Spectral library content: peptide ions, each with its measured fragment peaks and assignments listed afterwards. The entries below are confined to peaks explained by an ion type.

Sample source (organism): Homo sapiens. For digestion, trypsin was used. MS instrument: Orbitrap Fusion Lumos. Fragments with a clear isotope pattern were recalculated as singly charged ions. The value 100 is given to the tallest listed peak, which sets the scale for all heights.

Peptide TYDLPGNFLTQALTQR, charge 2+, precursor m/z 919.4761
(229.119,3) DL internal|(237.123,4) a2|(265.119,4) b2|(269.124,3) PGN internal|(380.145,30) b3|(404.223,2) y3|(517.310,2) y4|(588.349,4) y5|(716.406,3) y6|(817.453,12) y7|
(930.536,11) y8|(1077.608,6) y9|(1248.669,7) y11|(1345.723,100) y12|(1573.835,3) y14
Est. probability: 99%

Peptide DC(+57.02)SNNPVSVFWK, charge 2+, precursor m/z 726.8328
(120.081,17) immonium F|(130.087,4) y1-NH3|(133.044,7) immonium C(cam)|(147.113,11) y1|(159.092,9) immonium W|(248.070,6) a2|(276.066,29) b2|(286.176,8) VSV internal|(333.193,20) y2|(459.130,3) b4-H2O|
(480.262,34) y3|(574.158,7) b5-NH3|(579.334,7) y4|(591.188,7) b5|(666.362,25) y5|(862.484,100) y7|(976.526,18) y8|(977.529,19) y8 iso1|(1090.577,8) y9|(1177.603,43) y10
Est. probability: 99%

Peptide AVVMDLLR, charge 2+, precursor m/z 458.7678
(143.118,38) a2|(171.113,24) b2|(171.149,1) VV-CO internal|(175.119,4) y1|(199.144,1) VV internal|(203.121,7) VM-CO internal|(231.116,2) VM internal|(270.181,6) b3|(288.203,1) y2|(346.143,3) VMD internal|
(373.716,1) y6²⁺|(401.287,11) y3|(516.314,29) y4|(647.354,59) y5|(746.423,100) y6|(845.488,2) y7
Est. probability: 99%

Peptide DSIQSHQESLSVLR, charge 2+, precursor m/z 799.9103
(110.071,1) immonium H|(175.119,2) y1|(288.203,1) y2|(298.139,3) b3-H2O|(316.150,2) b3|(474.304,2) y4|(633.334,2) y11-H2O²⁺|(650.289,1) b6-H2O|(668.300,1) b6|(674.420,3) y6|
(796.359,1) b7|(803.462,5) y7|(925.398,1) b8|(931.521,10) y8|(1068.580,13) y9|(1155.612,15) y10|(1266.649,5) y11-NH3|(1283.670,8) y11|(1396.754,2) y12|(1483.787,8) y13|
(1598.814,100) precursor
Est. probability: 99%